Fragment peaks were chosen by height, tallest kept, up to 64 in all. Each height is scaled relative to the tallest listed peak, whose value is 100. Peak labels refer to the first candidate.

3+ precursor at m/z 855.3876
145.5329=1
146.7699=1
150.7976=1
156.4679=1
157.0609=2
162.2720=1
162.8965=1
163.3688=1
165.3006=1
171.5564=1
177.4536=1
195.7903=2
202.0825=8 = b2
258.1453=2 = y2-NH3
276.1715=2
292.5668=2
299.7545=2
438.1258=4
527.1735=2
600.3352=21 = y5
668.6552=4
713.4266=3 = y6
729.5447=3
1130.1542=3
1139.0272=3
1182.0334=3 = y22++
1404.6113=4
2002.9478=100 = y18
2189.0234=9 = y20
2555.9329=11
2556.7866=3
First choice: SNSSDAPGEESSSETEKEIPVEQK (confidence 60%)
Precursor neutral mass: 2563.141 Da

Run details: The sample was prepared from Mus musculus. Experimental condition: material: RNA pull-down eluate from differentiated neuronal cell lysate; extract: desthiobiotinylated RNA affinity purification. Enzyme: trypsin. The instrument used was Q Exactive HF. Processing: isotope clusters collapsed and converted to charge 1; other peaks left as measured.